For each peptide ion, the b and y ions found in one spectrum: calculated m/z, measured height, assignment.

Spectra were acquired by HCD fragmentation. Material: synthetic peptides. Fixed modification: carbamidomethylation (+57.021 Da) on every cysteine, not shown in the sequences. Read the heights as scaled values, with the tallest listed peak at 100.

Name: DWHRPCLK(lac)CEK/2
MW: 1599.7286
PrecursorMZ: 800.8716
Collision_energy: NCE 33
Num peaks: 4
147.11 81 y1
276.16 26 y2
439.17 60 b3
595.27 100 b4

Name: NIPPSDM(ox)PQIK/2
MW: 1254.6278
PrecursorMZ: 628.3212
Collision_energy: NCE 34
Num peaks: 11
147.11 35 y1
228.13 22 b2
260.20 13 y2
325.19 42 b3
466.23 33 y8^2
485.31 17 y4
514.76 100 y9^2
747.37 11 y6
834.40 11 y7
931.46 29 y8
1028.51 34 y9

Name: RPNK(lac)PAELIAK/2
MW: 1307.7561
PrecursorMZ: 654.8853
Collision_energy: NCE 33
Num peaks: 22
147.11 36 y1
218.15 66 y2
254.16 4 b2
331.23 17 y3
333.19 8 b5^2
368.20 3 b3
368.71 14 b6^2
371.23 2 y7^2
433.23 31 b7^2
444.32 9 y4
489.77 46 b8^2
546.31 6 b9^2
568.32 17 b4
576.83 1 y10^2
581.83 1 b10^2
736.41 12 b6
741.45 5 y7
865.45 92 b7
978.54 100 b8
1091.62 60 b9
1152.66 3 y10
1162.66 38 b10

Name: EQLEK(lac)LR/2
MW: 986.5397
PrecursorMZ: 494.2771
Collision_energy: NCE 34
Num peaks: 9
175.12 42 y1
258.11 17 b2
288.20 27 y2
365.73 2 y5^2
371.19 2 b3
488.32 48 y3
617.36 100 y4
730.45 89 y5
858.50 2 y6

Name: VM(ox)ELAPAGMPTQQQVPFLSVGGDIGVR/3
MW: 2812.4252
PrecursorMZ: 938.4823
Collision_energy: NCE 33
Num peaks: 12
175.12 84 y1
247.11 14 b2
376.15 18 b3
430.24 9 y9^2
444.29 19 y4
616.34 14 y6
673.36 22 y7
772.43 16 y8
859.46 34 y9
972.55 13 y10
1216.67 100 y12
1242.59 12 b12